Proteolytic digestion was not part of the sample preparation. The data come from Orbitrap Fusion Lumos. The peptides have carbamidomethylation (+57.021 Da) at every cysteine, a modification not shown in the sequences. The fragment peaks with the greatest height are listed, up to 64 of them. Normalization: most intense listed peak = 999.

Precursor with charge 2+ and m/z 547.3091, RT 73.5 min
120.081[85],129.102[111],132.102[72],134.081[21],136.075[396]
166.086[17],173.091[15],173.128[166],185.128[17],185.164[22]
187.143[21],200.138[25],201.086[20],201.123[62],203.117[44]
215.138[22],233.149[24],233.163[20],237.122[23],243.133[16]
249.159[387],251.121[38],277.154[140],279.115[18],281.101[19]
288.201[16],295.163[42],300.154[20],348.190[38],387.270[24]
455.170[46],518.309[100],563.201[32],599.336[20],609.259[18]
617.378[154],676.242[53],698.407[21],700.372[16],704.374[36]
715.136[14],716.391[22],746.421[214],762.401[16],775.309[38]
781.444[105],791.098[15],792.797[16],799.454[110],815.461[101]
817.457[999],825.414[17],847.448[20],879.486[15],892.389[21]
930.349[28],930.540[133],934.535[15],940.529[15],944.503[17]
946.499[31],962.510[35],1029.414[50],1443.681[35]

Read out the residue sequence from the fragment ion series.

The precursor m/z of 547.3091 at charge 2+ translates to a neutral mass of 1092.604 Da.

y series, read from the C-terminus, beginning at water plus a proton (19.018):
y1 132.102: +113.084 = L/I
y2 288.201: +156.099 = R
y3 387.270: +99.069 = V
y4 518.309: +131.039 = M
y5 617.378: +99.069 = V
y6 746.421: +129.043 = E
y7 817.457: +71.036 = A
y8 930.540: +113.083 = L/I
From the last y ion up to MH+: 163.07 = Y

The b ladder begins at 1.007 (a proton) and is read from the N-terminus:
b2 277.154: +276.147 = a gap (could be L/I + Y, in either order)
b3 348.190: +71.036 = A
b? 962.510: +614.320 = unidentified residues
Mass difference, last b ion to MH+ minus H2O: 113.09 = L/I

Assigned peptide YLAEVMVRL, theoretical mass 1092.600 Da. Telling L from I takes more than these masses.

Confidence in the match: very strong
Peaks accounted for: 817.457 y(7), 136.075 Y immonium, 249.159 a(2), 746.421 y(6), 617.378 y(5), 277.154 b(2), 930.540 y(8), 799.454 y(7)-H2O, 518.309 y(4), 132.102 y(1), 348.190 b(3), 962.510 b(8), 387.270 y(3), 300.154 AEV internal, 201.086 AE internal, 185.128 LA internal, 944.503 b(8)-H2O, 288.201 y(2), 173.091 AE-CO internal